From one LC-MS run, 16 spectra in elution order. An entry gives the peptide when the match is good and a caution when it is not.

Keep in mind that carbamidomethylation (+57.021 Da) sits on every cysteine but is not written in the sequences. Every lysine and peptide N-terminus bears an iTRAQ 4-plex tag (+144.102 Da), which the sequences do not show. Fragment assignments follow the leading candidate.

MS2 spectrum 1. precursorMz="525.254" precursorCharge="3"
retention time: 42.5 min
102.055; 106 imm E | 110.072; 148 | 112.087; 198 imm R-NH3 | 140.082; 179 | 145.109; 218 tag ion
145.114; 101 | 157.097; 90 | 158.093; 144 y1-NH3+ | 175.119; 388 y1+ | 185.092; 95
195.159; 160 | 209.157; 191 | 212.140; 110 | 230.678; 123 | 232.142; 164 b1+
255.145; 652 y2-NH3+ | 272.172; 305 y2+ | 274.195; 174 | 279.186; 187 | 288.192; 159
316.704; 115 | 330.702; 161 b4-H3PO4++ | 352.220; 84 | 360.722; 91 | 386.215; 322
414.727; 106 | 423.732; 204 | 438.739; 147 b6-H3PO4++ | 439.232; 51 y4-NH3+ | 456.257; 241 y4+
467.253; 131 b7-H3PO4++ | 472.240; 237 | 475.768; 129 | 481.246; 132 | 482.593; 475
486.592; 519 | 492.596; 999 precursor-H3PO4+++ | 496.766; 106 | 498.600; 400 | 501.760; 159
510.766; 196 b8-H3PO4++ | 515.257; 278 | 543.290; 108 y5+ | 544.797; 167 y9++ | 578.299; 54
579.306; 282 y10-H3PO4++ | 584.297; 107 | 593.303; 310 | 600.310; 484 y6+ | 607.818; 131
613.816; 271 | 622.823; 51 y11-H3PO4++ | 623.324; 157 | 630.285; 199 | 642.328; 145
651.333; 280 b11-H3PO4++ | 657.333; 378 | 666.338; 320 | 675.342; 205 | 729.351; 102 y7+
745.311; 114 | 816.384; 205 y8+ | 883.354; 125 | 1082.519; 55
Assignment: SSS(ph)KSEGSPSPR
How sure: 85%
Competing matches: SS(ph)SKSEGSPSPR (15%)

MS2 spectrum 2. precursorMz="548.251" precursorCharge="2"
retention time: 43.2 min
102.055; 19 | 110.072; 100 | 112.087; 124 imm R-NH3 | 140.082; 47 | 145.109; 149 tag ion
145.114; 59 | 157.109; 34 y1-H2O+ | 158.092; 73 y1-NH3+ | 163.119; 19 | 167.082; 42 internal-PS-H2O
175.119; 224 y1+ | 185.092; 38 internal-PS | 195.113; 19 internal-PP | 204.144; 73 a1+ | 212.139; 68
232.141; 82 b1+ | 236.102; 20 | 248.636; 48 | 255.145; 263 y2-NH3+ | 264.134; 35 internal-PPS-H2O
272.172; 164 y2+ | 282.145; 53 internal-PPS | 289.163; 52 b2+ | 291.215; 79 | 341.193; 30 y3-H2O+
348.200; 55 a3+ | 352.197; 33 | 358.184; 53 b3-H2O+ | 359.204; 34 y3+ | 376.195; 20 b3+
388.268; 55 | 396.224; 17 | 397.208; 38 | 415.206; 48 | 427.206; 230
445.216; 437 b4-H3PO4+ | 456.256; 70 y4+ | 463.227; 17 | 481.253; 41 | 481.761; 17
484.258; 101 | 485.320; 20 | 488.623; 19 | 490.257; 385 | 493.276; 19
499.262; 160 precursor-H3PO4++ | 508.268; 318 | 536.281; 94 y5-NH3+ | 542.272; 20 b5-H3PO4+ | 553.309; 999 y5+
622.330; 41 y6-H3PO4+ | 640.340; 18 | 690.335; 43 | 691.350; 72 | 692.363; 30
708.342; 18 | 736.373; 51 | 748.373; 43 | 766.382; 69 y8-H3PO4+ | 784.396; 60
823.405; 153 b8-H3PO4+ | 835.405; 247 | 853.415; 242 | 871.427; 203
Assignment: SGSS(ph)PPSPR
How sure: 90%
Competing matches: SGS(ph)SPPSPR (5%)

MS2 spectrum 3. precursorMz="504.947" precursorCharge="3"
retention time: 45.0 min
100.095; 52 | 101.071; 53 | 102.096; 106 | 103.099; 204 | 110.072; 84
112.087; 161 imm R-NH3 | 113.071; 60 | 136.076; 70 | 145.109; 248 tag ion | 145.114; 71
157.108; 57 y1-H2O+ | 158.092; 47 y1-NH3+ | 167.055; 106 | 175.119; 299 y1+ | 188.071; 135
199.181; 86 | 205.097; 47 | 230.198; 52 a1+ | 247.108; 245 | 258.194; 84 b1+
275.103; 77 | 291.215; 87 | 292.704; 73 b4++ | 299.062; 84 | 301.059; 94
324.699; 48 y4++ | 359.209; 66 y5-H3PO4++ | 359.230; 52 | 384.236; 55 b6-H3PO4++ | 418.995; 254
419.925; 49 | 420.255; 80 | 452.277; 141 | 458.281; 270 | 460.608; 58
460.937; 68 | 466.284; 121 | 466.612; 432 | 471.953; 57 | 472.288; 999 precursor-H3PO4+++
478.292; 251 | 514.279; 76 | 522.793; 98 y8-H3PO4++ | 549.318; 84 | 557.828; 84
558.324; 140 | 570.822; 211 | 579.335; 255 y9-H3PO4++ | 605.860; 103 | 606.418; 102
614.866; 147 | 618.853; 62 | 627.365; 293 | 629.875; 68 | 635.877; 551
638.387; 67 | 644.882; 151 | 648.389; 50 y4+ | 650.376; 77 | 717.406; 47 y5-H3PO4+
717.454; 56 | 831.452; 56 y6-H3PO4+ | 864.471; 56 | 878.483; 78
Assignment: LLGRNS(ph)NSKR
How sure: 98%

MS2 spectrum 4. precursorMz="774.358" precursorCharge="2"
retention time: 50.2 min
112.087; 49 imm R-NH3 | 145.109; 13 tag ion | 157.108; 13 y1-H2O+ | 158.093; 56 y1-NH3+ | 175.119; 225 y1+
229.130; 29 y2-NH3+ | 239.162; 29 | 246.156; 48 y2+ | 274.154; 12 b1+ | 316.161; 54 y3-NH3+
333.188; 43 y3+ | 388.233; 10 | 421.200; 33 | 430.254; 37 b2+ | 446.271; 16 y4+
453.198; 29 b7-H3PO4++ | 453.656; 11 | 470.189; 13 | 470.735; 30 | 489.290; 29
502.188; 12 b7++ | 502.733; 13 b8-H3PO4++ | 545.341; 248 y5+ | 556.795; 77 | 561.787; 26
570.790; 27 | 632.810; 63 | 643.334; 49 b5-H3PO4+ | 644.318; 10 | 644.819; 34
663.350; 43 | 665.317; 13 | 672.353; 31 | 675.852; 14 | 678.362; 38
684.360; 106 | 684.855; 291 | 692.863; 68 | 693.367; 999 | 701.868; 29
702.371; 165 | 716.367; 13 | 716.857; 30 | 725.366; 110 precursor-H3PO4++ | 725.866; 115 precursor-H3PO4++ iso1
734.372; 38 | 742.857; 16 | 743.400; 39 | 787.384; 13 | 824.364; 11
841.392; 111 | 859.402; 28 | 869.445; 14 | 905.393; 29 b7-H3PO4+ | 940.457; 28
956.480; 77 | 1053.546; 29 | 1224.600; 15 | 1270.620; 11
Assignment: ERS(ph)GSM(ox)DVISAR
How sure: 50%
Competing matches: ERSGS(ph)M(ox)DVISAR (50%)

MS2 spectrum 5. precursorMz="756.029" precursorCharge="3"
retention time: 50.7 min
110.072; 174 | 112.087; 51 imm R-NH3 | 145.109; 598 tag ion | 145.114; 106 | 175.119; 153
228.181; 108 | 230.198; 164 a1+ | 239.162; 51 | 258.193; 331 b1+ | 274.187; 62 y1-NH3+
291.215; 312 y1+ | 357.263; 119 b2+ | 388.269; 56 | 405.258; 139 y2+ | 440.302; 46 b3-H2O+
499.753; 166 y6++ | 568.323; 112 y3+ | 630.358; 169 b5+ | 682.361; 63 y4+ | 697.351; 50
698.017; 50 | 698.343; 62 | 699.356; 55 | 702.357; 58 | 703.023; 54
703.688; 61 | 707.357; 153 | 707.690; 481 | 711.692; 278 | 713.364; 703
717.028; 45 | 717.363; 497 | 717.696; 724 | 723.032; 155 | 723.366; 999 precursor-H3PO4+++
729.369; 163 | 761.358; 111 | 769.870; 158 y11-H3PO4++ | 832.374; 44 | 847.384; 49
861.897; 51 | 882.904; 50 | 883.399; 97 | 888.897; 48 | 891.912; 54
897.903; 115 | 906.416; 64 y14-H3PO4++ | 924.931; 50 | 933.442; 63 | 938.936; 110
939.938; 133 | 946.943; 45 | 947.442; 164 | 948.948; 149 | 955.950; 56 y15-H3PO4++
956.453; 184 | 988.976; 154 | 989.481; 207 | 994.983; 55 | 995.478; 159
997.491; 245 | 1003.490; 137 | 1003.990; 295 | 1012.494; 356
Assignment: LVTGDRNNSS(ph)CRNYNK
How sure: 70%
Competing matches: LVTGDRNNS(ph)SCRNYNK (25%)

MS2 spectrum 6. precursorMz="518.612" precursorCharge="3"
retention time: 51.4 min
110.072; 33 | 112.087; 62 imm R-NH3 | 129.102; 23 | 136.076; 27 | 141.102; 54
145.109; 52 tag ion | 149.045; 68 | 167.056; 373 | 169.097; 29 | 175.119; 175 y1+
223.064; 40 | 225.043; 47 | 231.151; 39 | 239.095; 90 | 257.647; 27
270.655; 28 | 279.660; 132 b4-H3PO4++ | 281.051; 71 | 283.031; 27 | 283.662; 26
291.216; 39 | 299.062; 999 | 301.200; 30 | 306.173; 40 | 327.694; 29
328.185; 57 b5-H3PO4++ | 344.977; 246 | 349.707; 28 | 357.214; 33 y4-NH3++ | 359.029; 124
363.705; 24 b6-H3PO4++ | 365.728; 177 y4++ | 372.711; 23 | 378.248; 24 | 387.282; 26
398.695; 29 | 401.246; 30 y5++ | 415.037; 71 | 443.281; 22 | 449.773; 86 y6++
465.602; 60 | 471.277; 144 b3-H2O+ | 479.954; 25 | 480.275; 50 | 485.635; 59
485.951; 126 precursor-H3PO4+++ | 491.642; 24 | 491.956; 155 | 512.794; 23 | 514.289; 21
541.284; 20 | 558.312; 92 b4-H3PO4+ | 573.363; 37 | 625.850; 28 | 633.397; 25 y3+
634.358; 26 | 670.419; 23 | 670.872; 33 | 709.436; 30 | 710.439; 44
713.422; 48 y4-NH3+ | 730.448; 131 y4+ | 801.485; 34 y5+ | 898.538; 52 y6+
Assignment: SRTS(ph)PAPWKR
How sure: 45%
Competing matches: S(ph)RTSPAPWKR (35%); SRT(ph)SPAPWKR (20%)

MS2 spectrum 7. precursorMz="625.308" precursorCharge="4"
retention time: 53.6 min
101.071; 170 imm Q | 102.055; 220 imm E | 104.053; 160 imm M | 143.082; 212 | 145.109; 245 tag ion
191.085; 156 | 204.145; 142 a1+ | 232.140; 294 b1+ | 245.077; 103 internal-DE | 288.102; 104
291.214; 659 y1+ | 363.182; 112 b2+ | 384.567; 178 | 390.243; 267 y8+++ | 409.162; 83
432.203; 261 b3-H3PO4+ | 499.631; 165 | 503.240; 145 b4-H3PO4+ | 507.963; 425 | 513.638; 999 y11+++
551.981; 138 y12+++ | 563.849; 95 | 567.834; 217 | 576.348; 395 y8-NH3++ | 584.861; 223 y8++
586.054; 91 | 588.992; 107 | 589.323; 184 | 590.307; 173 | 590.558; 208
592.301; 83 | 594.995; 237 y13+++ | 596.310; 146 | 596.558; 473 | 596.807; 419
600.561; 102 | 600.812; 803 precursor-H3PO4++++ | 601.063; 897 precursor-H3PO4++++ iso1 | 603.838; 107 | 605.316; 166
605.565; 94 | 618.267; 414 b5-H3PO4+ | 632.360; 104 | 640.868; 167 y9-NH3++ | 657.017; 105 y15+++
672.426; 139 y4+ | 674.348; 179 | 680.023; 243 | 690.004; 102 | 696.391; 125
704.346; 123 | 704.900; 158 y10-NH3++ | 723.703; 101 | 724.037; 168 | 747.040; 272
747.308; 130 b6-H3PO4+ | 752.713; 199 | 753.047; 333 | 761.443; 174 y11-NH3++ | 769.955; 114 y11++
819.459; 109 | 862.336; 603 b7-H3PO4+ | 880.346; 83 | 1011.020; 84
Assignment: SMS(ph)ADEDLQEPSRRPQRK
How sure: 98%

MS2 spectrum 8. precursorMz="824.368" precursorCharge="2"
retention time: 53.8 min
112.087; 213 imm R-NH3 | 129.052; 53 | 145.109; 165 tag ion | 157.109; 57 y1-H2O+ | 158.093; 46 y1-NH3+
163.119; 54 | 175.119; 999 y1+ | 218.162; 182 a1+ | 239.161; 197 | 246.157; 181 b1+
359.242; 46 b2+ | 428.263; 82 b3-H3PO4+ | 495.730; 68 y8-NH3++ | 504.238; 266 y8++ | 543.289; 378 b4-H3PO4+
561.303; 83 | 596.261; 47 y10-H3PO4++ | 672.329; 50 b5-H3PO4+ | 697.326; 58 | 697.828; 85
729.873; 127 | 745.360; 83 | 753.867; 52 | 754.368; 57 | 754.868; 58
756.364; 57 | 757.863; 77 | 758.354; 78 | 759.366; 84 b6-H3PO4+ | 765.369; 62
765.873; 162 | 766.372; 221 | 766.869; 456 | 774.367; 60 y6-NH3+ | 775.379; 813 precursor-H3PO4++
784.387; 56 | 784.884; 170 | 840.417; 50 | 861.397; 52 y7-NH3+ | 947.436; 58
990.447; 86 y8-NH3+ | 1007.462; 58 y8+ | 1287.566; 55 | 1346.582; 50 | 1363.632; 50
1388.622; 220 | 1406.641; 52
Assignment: TLS(ph)DESVCSNRR
How sure: 99%

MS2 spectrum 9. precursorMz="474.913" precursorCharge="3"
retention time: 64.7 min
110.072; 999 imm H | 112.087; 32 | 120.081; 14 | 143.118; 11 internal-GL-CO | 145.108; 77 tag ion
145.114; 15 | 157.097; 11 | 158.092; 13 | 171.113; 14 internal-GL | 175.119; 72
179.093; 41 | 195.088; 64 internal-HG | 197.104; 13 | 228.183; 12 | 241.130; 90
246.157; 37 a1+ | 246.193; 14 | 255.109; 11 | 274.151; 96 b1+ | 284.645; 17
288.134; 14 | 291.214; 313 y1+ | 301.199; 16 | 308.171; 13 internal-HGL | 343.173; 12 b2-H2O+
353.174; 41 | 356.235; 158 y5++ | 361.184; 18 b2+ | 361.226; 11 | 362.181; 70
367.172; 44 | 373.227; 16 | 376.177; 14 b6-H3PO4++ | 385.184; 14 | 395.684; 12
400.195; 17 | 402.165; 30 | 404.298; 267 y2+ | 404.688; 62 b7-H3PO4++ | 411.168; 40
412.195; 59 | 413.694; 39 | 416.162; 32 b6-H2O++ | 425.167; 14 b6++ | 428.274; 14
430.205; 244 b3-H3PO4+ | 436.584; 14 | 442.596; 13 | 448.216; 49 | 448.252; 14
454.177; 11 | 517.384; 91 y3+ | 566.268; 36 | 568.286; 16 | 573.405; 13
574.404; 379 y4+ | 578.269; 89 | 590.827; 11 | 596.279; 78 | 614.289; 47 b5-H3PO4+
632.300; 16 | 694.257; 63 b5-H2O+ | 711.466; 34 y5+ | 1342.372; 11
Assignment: ESS(ph)PSHGLLK
How sure: 60%
Competing matches: ESSPS(ph)HGLLK (35%)

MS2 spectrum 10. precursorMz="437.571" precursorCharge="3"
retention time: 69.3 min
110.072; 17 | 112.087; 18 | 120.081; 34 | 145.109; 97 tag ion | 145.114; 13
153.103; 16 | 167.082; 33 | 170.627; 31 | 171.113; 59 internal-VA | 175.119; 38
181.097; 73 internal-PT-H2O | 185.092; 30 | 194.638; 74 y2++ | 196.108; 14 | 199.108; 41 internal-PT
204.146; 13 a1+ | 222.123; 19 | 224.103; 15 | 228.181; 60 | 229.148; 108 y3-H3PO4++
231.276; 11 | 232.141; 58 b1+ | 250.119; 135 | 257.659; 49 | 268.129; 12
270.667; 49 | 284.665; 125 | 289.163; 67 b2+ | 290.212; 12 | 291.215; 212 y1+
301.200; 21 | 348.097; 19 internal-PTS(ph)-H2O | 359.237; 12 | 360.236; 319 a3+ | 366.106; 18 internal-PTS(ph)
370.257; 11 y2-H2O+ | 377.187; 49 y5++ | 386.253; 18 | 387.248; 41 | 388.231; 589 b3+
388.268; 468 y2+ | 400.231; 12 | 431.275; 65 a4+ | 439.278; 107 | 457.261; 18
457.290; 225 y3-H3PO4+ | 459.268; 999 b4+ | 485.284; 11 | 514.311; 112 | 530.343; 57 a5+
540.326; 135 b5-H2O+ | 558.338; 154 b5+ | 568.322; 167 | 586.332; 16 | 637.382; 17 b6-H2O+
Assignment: SGVAVPTS(ph)PK
How sure: 99%

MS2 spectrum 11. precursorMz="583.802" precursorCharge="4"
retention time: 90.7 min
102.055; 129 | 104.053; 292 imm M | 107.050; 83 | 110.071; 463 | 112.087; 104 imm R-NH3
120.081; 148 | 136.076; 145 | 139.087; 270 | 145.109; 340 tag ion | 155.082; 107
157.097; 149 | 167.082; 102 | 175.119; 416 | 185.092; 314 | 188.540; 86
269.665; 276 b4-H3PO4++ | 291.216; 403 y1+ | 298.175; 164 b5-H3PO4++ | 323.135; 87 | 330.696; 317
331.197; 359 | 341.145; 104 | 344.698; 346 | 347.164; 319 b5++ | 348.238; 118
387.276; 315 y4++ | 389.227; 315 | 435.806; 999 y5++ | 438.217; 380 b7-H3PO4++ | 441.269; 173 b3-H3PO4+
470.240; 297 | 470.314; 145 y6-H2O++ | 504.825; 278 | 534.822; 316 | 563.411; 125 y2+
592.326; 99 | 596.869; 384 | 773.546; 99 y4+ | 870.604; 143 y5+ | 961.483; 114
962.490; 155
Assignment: RAS(ph)PGLS(ph)MPSSSPPIKK
How sure: 85%
Competing matches: RAS(ph)PGLSMPSSS(ph)PPIKK (10%)

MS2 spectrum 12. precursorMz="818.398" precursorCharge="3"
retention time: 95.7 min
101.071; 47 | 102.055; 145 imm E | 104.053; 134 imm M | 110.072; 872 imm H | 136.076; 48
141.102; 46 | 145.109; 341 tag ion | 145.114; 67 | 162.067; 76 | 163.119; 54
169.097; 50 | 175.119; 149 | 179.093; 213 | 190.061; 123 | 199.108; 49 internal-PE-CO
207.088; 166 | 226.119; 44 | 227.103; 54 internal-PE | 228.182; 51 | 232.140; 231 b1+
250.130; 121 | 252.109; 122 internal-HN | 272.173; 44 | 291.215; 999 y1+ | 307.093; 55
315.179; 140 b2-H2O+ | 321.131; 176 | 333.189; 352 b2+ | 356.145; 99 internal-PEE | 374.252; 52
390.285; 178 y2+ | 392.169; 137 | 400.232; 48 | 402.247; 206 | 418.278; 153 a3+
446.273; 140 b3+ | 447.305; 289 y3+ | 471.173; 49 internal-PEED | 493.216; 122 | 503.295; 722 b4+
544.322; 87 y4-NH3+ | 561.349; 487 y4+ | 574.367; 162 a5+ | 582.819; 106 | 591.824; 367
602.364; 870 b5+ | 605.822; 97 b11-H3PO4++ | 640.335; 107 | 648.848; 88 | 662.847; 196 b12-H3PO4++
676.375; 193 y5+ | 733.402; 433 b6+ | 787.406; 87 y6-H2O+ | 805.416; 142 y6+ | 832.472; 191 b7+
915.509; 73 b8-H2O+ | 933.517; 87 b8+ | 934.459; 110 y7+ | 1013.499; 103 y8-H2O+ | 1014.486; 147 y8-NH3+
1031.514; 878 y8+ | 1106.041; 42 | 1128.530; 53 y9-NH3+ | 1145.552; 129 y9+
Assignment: STIGVMVTAS(ph)HNPEEDNGVK
How sure: 90%

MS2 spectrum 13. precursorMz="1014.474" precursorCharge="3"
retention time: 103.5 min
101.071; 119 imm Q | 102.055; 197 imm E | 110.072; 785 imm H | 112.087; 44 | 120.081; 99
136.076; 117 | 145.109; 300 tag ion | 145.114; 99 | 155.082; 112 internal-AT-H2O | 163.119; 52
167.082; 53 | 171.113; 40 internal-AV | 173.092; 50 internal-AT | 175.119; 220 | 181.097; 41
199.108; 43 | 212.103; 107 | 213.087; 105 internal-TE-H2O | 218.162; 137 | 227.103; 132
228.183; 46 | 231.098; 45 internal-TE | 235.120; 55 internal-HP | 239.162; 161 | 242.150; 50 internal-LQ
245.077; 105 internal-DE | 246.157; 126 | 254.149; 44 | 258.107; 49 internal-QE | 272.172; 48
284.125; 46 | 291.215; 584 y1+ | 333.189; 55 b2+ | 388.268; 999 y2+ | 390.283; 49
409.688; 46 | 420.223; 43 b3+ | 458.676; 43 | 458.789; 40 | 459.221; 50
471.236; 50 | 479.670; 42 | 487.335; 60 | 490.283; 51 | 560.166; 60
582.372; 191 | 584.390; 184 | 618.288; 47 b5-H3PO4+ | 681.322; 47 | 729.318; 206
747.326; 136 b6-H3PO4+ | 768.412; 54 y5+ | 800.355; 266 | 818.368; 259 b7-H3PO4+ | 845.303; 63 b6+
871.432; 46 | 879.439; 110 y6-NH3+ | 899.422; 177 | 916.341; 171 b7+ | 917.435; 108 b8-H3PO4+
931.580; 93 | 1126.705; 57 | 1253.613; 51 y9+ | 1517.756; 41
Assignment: STSS(ph)EEAVATEAGGSSLDELQENHPK
How sure: 80%
Competing matches: STS(ph)SEEAVATEAGGSSLDELQENHPK (5%)

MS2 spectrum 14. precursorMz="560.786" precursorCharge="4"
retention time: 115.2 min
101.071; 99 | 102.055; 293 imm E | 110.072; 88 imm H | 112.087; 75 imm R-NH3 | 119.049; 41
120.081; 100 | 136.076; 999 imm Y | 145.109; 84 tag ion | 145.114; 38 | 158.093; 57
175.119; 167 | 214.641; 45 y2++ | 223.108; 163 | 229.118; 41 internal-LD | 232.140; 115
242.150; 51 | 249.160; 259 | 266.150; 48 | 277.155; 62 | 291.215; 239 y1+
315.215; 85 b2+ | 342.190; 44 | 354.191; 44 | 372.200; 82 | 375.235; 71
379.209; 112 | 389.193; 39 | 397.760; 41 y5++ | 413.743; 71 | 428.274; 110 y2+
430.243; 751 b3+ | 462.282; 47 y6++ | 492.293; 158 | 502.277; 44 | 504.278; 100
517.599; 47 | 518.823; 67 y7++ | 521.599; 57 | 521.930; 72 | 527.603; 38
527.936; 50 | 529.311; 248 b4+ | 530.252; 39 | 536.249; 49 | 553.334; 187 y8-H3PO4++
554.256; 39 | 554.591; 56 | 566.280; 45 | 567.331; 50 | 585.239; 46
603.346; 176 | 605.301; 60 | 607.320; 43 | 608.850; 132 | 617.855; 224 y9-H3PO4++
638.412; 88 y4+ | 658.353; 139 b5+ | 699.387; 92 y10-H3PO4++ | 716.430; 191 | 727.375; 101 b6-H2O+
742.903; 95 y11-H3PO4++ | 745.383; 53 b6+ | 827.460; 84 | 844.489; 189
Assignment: GLDVESYES(ph)LERPLHK
How sure: 99%

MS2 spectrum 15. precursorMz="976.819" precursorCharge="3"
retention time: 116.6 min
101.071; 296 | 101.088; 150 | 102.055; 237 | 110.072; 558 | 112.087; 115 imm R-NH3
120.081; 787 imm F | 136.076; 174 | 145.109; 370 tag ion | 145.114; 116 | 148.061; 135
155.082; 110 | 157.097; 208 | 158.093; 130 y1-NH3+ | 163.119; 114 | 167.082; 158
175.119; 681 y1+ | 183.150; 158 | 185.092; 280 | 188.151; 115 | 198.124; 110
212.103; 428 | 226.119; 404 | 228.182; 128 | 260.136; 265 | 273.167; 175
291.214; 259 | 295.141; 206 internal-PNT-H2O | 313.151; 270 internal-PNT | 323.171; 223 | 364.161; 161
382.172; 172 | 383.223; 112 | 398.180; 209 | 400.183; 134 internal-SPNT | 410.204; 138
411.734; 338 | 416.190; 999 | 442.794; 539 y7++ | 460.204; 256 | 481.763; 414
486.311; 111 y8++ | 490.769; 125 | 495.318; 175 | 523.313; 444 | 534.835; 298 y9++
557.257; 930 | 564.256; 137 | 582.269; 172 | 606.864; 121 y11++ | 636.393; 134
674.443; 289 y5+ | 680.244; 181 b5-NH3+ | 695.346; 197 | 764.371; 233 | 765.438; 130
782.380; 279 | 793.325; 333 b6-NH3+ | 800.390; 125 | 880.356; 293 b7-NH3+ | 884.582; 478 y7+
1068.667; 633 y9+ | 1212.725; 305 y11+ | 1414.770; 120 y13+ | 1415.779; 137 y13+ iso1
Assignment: NSS(ph)PSISPNTSFASDGSPSPLGGIKR
How sure: 45%
Competing matches: NSSPS(ph)ISPNTSFASDGSPSPLGGIKR (25%); NS(ph)SPSISPNTSFASDGSPSPLGGIKR (10%)

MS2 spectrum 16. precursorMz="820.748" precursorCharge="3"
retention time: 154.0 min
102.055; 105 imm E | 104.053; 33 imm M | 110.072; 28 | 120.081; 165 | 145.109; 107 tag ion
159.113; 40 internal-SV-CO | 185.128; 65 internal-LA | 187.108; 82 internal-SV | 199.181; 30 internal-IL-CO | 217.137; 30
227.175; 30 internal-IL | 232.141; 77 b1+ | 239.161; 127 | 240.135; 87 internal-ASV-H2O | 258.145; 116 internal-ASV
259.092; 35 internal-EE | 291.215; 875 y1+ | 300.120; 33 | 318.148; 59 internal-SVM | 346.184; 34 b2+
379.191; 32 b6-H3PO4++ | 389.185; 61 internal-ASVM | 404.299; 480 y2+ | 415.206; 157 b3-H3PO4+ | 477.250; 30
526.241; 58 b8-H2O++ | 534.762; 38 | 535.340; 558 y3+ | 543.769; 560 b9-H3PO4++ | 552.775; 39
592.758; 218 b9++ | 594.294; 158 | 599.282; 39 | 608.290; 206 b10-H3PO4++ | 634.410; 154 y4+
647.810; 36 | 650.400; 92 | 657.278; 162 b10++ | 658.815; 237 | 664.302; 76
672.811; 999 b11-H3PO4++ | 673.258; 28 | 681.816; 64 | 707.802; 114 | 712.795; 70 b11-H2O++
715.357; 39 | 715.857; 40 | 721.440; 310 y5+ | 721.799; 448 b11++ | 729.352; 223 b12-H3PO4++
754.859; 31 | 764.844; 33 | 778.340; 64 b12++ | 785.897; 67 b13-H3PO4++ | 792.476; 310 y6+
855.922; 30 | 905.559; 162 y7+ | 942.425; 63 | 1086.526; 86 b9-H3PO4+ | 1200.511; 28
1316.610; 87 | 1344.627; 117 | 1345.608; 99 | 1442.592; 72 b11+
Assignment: SNS(ph)GRELTDEEILASVMIK
How sure: 90%
Competing matches: SNSGRELT(ph)DEEILASVMIK (5%)

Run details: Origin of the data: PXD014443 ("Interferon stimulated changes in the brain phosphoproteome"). The sample material stems from Mus musculus. Conditions of this sample: material: primary astrocytes; extract: singly phosphorylated peptides; fraction: 2. The enzyme used for digestion was trypsin. Instrument of acquisition: Q Exactive.